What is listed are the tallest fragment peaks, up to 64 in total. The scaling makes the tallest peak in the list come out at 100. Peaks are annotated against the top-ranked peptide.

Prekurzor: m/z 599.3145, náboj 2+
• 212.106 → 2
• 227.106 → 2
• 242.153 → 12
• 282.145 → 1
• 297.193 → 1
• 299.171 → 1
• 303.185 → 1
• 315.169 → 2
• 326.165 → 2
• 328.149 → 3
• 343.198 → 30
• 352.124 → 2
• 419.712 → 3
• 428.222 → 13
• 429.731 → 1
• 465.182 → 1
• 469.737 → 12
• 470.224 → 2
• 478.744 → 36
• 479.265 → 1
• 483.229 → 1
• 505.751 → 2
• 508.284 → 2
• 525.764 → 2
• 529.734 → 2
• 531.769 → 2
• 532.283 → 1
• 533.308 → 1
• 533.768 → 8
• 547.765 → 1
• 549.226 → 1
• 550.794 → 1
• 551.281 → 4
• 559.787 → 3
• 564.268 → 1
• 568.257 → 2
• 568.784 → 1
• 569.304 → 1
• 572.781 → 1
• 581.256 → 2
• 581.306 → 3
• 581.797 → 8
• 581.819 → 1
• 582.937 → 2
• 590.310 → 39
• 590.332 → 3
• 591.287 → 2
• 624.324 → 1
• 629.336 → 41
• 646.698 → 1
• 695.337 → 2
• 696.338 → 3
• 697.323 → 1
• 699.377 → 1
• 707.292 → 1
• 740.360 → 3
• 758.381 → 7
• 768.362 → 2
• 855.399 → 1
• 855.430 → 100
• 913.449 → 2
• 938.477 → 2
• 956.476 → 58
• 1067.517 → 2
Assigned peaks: 532.283 (y4) | 629.336 (y5 +P) | 315.169 (y5++) | 758.381 (y6 +E) | 855.430 (y7 +P) | 428.222 (y7++) | 956.476 (y8 +T) | 478.744 (y8++) | 242.153 (b2 +LQ) | 343.198 (b3 +T) | 740.360 (y6-H2O) | 419.712 (y7-NH3++) | 938.477 (y8-H2O) | 469.737 (y8-H2O++) | 470.224 (y8-NH3++) | 1067.517 (y9-NH3) | 533.768 (y9-H2O++) | 551.281 (b5-H2O) | 590.310 (precursor-H2O++) | 328.149 (int. TPE)
Leading candidate: LQTPEPTQQR - 99%
Modified residues: none; Cleavages seen: 5 of 9; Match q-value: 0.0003; Source protein: Proteinase 3 (PRTN3, G3MXK8); Protein positions: 90-99; Neutral mass: 1196.614 Da; Order not shown by the fragments: L1-Q2, T7-R10

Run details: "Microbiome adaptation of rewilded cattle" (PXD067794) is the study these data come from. The sample under study is from Bos taurus. Microbial cells washed off faeces with tert-butanol/Tween buffer, bead-beaten in SDS lysis buffer, cleaned by SDS-PAGE, in-gel trypsin digestion; nano-LC-MS/MS on a timsTOF Pro. Cleaved with trypsin. What were the spectra measured on? timsTOF Pro.